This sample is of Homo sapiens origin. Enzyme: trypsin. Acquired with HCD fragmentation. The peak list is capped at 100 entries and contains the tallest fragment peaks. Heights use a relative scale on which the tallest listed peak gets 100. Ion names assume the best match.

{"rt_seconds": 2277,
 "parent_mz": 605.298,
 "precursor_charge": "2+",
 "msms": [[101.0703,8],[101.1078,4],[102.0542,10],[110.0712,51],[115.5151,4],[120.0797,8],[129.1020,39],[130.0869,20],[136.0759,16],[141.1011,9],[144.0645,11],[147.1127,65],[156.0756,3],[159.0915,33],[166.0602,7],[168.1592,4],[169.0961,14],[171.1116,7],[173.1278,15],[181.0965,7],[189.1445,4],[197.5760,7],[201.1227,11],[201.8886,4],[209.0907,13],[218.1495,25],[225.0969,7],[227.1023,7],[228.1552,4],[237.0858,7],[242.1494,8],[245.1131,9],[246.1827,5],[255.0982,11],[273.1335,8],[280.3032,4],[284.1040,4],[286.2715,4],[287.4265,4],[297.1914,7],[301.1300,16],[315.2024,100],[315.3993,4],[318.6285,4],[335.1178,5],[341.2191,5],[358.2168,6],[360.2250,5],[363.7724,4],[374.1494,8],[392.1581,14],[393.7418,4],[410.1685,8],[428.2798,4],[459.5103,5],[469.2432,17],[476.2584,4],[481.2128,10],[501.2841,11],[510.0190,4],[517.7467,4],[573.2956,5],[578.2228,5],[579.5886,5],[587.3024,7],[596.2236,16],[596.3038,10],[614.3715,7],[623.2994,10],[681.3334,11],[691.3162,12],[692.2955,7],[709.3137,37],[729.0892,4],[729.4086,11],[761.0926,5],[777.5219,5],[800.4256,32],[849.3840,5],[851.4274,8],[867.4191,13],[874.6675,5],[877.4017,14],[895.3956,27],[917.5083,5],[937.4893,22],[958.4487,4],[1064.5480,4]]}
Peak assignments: [(101.1078, "immonium K"), (102.0542, "immonium E"), (110.0712, "immonium H"), (129.1020, "y1-H2O"), (130.0869, "y1-NH3"), (141.1011, "int PA-CO"), (144.0645, "a1"), (147.1127, "y1"), (159.0915, "immonium W"), (169.0961, "int PA"), (201.1227, "y2-NH3"), (218.1495, "y2"), (245.1131, "a2"), (255.0982, "b2-H2O"), (297.1914, "y3-H2O"), (315.2024, "y3"), (392.1581, "b3-H2O"), (410.1685, "b3"), (469.2432, "y8++"), (481.2128, "b4"), (501.2841, "y4"), (578.2228, "b5-H2O"), (596.2236, "b5"), (596.3038, "precursor-H2O++"), (614.3715, "y5"), (691.3162, "b6-H2O"), (709.3137, "b6"), (800.4256, "y7"), (895.3956, "b7"), (937.4893, "y8")]
Rank 1: [Acetyl]-ETHADLWPAK, probability 99%
Mods: acetylation on the N-terminus
Elemental formula: C55H80N14O17
Theoretical neutral mass: 1208.5826 Da
Backbone bonds with an ion: 8 of 9
Protein match: Coatomer subunit beta' (COPB2, P35606)
Residues: 813-822
Order taken from the database: E1-T2